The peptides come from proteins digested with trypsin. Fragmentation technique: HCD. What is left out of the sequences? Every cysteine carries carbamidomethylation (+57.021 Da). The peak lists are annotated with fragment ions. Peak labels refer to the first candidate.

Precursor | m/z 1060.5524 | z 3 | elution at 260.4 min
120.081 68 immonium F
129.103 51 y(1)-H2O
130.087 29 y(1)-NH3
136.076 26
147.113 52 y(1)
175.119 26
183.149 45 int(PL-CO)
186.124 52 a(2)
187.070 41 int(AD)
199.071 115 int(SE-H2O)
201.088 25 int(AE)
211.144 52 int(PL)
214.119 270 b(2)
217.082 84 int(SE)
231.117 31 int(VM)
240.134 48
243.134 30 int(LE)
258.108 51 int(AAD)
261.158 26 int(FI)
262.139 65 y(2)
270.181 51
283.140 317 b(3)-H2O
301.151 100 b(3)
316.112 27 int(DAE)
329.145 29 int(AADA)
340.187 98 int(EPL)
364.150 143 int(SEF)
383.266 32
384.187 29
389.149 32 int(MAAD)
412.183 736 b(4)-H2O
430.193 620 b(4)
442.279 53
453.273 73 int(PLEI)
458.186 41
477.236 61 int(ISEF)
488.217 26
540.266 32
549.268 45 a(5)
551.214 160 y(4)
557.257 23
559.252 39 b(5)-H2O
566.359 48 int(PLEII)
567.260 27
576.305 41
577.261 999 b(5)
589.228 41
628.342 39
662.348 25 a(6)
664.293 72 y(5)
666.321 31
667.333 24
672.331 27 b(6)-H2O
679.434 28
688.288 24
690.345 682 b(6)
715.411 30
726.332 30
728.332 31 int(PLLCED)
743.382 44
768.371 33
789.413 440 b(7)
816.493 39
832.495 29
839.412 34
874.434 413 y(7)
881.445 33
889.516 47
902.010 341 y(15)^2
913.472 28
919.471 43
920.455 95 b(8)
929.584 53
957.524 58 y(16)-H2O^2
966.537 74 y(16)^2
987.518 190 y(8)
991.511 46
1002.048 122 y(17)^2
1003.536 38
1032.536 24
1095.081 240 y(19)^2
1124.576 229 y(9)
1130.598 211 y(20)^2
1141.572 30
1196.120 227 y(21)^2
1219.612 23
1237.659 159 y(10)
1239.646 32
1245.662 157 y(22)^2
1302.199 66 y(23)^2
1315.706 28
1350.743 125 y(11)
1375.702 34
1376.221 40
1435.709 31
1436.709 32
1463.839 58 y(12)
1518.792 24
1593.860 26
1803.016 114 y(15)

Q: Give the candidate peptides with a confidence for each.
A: (carb)-GISEFIVMAADAEPLEIILHLPLLCEDK
Match probability: 0.99

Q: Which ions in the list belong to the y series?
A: y1, y2, y4, y5, y7, y8, y9, y10, y11, y12, y15, y16, y17, y19, y20, y21, y22 and y23.

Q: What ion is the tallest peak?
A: The identity of the m/z 577.261 peak is b(5): the first 5 residues (GISEF), charge 1+.